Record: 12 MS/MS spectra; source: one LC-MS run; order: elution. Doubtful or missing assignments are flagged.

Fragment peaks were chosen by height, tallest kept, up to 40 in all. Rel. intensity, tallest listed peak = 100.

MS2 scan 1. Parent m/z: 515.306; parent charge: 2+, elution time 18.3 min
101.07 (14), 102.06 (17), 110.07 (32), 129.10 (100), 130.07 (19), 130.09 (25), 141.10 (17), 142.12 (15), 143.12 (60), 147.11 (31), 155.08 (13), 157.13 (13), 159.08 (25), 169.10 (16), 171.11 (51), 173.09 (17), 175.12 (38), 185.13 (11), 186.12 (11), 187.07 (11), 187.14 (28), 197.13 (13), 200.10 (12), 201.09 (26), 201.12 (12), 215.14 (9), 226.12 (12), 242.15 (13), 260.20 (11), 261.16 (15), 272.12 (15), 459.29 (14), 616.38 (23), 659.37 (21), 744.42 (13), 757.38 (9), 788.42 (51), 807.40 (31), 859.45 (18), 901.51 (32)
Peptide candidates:
* KLGDSLQIR: 90%
Theoretical neutral mass: 1028.5978 Da
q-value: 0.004
Residues the ladder does not order: G3-D4, S5-I8
Labelled peaks:
* 101.07 = Q immonium
* 175.12 = y1
* 616.38 = y5
* 788.42 = y7
* 901.51 = y8

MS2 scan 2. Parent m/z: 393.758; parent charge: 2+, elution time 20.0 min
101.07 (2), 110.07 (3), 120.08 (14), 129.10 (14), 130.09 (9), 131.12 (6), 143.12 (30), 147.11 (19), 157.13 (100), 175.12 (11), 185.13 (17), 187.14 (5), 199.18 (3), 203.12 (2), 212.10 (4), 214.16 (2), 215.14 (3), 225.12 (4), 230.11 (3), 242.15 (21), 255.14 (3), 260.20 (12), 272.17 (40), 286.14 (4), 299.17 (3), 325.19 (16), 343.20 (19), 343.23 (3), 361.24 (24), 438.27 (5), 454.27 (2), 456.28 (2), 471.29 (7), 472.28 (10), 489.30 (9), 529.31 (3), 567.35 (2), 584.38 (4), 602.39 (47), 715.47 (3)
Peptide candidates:
* AILQTLK: 90%
* AIIQTIK: 10%
Theoretical neutral mass: 785.5011 Da
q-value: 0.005
Residues the ladder does not order: none
Labelled peaks under the best match:
* 101.07 = Q immonium
* 129.10 = y1-H2O
* 130.09 = y1-NH3
* 147.11 = y1
* 157.13 = a2
* 185.13 = b2
* 187.14 = internal TL-CO
* 212.10 = internal QT-H2O
* 214.16 = internal LQ-CO
* 215.14 = internal TL
* 230.11 = internal QT
* 242.15 = internal LQ
* 260.20 = y2
* 325.19 = internal LQT-H2O
* 343.20 = internal LQT
* 343.23 = y3-H2O
* 361.24 = y3
* 456.28 = internal ILQT
* 471.29 = y4-H2O
* 472.28 = y4-NH3
* 489.30 = y4
* 584.38 = y5-H2O
* 602.39 = y5
* 715.47 = y6

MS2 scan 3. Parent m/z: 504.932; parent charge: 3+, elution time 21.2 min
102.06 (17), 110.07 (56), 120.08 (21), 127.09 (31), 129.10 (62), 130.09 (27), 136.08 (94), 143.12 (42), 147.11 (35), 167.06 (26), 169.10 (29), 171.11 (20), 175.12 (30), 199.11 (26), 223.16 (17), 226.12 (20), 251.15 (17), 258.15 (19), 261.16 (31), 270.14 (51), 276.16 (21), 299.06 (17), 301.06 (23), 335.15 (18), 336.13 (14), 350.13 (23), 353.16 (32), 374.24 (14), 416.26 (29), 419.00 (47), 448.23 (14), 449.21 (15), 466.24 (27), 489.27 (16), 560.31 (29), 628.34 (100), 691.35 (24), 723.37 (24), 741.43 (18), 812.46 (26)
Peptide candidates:
* QSHIPGAVYADLNK: 99%
Theoretical neutral mass: 1511.7732 Da
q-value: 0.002
Protein match: 3-mercaptopyruvate sulfurtransferase (A1507_02655, A0A177N4I9)
Residues the ladder does not order: Q1-H3, P5-A7
Labelled peaks:
* 110.07 = H immonium
* 129.10 = y1-H2O
* 130.09 = y1-NH3
* 136.08 = Y immonium
* 147.11 = y1
* 226.12 = internal PGA
* 261.16 = y2
* 335.15 = b3-H2O
* 336.13 = b3-NH3
* 350.13 = internal YAD
* 353.16 = b3
* 374.24 = y3
* 448.23 = b4-H2O
* 449.21 = b4-NH3
* 466.24 = b4
* 489.27 = y4
* 560.31 = y5
* 691.35 = b7
* 723.37 = y6

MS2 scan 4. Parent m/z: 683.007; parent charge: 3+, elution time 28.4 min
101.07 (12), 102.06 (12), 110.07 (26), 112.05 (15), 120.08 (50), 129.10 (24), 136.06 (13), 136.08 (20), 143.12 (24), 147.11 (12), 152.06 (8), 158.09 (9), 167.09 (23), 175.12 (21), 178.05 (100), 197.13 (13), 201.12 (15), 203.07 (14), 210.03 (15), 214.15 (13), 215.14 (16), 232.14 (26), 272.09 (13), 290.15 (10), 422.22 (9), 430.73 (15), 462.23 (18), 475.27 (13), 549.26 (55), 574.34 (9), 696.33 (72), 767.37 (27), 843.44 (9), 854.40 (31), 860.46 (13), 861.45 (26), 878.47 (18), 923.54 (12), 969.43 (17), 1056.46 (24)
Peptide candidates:
* QLIHVGTEISDSAFSTEGR: 99%
Theoretical neutral mass: 2046.0018 Da
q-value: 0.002
Residues the ladder does not order: Q1-E8, T16-E17
Labelled peaks:
* 101.07 = a1
* 102.06 = E immonium
* 110.07 = H immonium
* 120.08 = F immonium
* 158.09 = y1-NH3
* 175.12 = y1
* 201.12 = internal IS
* 203.07 = internal SD
* 214.15 = a2
* 232.14 = y2
* 430.73 = b8-H2O 2+
* 462.23 = y4
* 475.27 = b4-NH3
* 549.26 = y5
* 574.34 = b5-NH3
* 696.33 = y6
* 767.37 = y7
* 854.40 = y8
* 860.46 = b8-H2O
* 861.45 = b8-NH3
* 878.47 = b8
* 969.43 = y9
* 1056.46 = y10

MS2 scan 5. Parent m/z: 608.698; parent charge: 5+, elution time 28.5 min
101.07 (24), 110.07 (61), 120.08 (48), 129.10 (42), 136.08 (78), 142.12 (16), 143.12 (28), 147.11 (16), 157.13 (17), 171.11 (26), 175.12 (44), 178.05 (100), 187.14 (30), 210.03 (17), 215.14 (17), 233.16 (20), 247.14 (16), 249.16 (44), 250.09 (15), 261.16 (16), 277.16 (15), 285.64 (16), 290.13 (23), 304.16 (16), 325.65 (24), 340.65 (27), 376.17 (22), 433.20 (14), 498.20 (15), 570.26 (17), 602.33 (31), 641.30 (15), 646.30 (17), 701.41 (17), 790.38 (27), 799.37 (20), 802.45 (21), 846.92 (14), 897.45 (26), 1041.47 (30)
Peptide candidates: not identified

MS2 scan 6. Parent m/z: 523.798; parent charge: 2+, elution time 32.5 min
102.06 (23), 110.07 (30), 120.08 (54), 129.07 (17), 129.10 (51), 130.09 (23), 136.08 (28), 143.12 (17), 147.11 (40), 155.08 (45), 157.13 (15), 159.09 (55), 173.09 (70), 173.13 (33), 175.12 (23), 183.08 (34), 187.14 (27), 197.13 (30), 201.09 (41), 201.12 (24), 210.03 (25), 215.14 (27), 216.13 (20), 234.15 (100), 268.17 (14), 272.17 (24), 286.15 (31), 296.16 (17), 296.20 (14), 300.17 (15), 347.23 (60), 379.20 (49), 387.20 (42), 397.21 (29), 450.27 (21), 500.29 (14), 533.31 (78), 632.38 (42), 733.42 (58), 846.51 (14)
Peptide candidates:
* EALTVWLSK: 99%
Theoretical neutral mass: 1045.5808 Da
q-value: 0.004
Residues the ladder does not order: E1-A2
Labelled peaks:
* 102.06 = a1
* 129.10 = y1-H2O
* 130.09 = y1-NH3
* 147.11 = y1
* 159.09 = W immonium
* 173.09 = a2
* 173.13 = internal TV-CO
* 183.08 = b2-H2O
* 187.14 = internal LT-CO
* 197.13 = internal LT-H2O
* 201.09 = b2
* 201.12 = internal TV
* 215.14 = internal LT
* 216.13 = y2-H2O
* 234.15 = y2
* 272.17 = internal WL-CO
* 286.15 = internal VW
* 296.16 = b3-H2O
* 300.17 = internal WL
* 347.23 = y3
* 387.20 = internal TVW
* 397.21 = b4-H2O
* 450.27 = y8-H2O 2+
* 500.29 = internal LTVW
* 533.31 = y4
* 632.38 = y5
* 733.42 = y6
* 846.51 = y7

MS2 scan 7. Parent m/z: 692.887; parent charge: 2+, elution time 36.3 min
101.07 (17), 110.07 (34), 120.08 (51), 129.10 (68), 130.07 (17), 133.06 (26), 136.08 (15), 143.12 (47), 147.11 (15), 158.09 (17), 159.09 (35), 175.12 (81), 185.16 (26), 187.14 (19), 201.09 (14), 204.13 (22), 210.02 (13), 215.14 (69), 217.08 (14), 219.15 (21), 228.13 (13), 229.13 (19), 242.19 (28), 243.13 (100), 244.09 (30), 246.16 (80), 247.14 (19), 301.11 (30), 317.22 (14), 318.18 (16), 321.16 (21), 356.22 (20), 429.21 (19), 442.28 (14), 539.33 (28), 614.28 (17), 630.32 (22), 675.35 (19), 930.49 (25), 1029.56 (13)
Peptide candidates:
* LELVDGDVNLIGK: 95%
Theoretical neutral mass: 1383.7609 Da
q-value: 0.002
Protein match: DUF748 domain-containing protein (A1356_02855, A0AA91I355)
Residues the ladder does not order: L1-E2, D5-L10
Labelled peaks:
* 129.10 = y1-H2O
* 147.11 = y1
* 204.13 = y2
* 215.14 = a2
* 243.13 = b2
* 317.22 = y3
* 356.22 = b3
* 930.49 = y9
* 1029.56 = y10

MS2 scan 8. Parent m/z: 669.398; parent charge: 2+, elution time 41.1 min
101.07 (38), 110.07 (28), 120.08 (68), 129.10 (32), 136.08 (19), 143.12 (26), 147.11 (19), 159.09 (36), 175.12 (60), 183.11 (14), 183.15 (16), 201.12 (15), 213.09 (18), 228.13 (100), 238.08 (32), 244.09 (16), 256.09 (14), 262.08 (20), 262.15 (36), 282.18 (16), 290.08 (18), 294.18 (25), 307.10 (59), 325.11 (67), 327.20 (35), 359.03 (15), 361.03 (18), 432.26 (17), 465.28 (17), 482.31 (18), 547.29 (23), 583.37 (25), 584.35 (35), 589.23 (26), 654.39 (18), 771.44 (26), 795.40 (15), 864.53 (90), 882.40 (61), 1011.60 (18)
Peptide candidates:
* LNVFPLATPPLR: 90%
Theoretical neutral mass: 1336.7867 Da
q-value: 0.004
Residues the ladder does not order: L1-N2, P5-L6, A7-T8, P9-L11
Labelled peaks:
* 120.08 = F immonium
* 175.12 = y1
* 228.13 = b2
* 282.18 = internal PLA
* 327.20 = b3
* 465.28 = y4-NH3
* 482.31 = y4
* 654.39 = y6
* 864.53 = y8
* 1011.60 = y9

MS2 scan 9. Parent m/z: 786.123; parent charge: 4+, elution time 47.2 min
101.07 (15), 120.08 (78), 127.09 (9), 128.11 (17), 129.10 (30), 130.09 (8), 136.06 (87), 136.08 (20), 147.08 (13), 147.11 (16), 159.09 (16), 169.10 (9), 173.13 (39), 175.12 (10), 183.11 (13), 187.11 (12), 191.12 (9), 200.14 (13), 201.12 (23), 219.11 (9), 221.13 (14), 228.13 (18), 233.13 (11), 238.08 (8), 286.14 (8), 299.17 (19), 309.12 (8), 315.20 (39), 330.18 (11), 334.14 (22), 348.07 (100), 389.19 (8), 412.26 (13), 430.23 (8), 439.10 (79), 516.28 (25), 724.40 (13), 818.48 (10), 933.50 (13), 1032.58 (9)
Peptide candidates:
* VTFADVAGC[Carbamidomethyl]DEAKEEVQEMVDFLKDPAK: 90%
Theoretical neutral mass: 3140.4682 Da
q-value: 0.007
Protein match: ATP-dependent zinc metalloprotease FtsH (hflB, A0AA91I5S8)
Residues the ladder does not order: V1-T2, F3-M19, F22-K24, P26-A27
Labelled peaks:
* 101.07 = Q immonium
* 120.08 = F immonium
* 129.10 = y1-H2O
* 130.09 = y1-NH3
* 147.11 = y1
* 173.13 = a2
* 183.11 = b2-H2O
* 200.14 = y2-H2O
* 201.12 = b2
* 228.13 = internal VAG
* 286.14 = internal ADV
* 315.20 = y3
* 330.18 = b3-H2O
* 334.14 = internal FAD
* 430.23 = y4
* 818.48 = y7
* 933.50 = y8
* 1032.58 = y9

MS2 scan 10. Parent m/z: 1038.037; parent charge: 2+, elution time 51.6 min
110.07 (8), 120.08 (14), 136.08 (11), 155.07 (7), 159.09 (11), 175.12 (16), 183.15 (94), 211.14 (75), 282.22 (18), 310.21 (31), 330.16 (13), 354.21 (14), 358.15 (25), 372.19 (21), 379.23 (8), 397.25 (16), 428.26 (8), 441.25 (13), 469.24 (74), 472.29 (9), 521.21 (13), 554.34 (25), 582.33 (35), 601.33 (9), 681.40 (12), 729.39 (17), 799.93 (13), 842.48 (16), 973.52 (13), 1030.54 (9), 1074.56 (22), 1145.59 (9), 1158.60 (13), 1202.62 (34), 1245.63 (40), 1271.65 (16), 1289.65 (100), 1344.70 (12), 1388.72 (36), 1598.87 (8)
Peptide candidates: no reliable match

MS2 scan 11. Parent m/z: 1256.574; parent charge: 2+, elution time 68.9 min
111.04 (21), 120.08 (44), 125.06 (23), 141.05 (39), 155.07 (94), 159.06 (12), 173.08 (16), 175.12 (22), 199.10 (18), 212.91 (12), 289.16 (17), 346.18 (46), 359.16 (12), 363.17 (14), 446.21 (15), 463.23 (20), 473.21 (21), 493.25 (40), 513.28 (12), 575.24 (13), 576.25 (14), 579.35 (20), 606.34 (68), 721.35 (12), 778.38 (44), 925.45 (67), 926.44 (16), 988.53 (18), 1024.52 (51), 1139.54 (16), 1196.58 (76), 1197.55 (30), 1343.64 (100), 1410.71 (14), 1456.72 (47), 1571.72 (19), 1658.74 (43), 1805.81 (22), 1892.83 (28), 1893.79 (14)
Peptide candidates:
* GGFTGAESFSDIFGDVFGDIFGGGR: 99%
Theoretical neutral mass: 2511.1343 Da
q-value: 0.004
Protein match: Chaperone protein DnaJ (dnaJ, A0A291ILC4)
Residues the ladder does not order: G1-T4, G5-S10, G18-D19
Labelled peaks:
* 120.08 = F immonium
* 175.12 = y1
* 289.16 = y3
* 346.18 = y4
* 359.16 = internal TGAE
* 363.17 = b4
* 473.21 = b6-H2O
* 493.25 = y5
* 606.34 = y6
* 778.38 = y8
* 925.45 = y9
* 1024.52 = y10
* 1139.54 = y11
* 1196.58 = y12
* 1343.64 = y13
* 1456.72 = y14
* 1571.72 = y15

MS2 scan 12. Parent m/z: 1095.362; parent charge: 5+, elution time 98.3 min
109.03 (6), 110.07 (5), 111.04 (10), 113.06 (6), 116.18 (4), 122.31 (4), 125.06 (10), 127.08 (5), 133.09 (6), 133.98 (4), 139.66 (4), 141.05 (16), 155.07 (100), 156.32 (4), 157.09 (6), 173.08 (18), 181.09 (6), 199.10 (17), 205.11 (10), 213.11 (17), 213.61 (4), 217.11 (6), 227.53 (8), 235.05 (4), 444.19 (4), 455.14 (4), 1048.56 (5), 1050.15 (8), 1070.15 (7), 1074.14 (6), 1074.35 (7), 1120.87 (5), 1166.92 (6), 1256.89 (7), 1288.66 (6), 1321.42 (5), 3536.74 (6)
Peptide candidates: unknown

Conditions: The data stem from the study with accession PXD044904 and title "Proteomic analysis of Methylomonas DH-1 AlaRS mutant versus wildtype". The sample was prepared from Methylomonas sp. Digestion enzyme: trypsin. Recorded with HCD fragmentation (instrument: Q Exactive Plus).